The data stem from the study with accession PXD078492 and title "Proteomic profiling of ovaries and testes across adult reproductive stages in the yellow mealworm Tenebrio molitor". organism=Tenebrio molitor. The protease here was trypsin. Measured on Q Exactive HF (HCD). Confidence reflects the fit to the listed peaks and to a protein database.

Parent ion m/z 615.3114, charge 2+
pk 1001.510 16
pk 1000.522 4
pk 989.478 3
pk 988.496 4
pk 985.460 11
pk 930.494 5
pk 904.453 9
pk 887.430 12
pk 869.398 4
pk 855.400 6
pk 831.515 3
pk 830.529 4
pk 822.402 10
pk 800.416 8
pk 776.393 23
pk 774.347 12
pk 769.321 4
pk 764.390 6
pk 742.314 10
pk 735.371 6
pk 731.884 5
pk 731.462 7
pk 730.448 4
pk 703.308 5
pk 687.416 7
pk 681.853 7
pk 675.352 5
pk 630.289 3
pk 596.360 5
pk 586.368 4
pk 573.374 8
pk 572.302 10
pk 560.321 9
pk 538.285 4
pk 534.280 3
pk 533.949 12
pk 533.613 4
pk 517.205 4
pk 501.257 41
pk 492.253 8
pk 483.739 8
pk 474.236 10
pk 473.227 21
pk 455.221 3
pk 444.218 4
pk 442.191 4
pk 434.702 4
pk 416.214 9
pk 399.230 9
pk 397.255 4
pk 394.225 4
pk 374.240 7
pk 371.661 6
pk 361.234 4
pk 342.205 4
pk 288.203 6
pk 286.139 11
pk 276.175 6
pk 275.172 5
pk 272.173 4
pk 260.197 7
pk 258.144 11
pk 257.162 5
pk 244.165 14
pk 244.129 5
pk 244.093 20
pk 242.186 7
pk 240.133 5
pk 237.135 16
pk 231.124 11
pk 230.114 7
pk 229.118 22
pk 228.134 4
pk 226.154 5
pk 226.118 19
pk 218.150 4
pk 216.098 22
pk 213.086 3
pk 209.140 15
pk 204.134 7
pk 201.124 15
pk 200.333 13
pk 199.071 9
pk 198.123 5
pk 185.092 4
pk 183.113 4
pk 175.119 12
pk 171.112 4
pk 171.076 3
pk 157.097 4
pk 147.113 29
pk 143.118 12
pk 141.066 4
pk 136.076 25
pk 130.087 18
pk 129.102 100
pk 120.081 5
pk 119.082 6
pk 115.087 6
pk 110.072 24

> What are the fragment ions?
147.113: y1, 260.197: y2, 397.255: y3, 560.321: y4, 675.352: y5, 776.393: y6, 904.453: y7, 1001.510: y8, 501.257: y8 2+, 229.118: b2, 129.102: y1-H2O, 130.087: y1-NH3, 242.186: y2-H2O, 887.430: y7-NH3, 444.218: y7-NH3 2+, 492.253: y8-H2O 2+, 201.124: a2, 442.191: DPQT internal, 517.205: TDYH internal, 742.314: PQTDYH internal, 110.072: immonium H, 136.076: immonium Y

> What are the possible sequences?
1. IDPQTDYHIK, near certain, 99%

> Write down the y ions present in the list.
y1, y2, y3, y4, y5, y6, y7 and y8.

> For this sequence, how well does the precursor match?
Referenced to the computed m/z of 615.3117, the error is -0.5 ppm.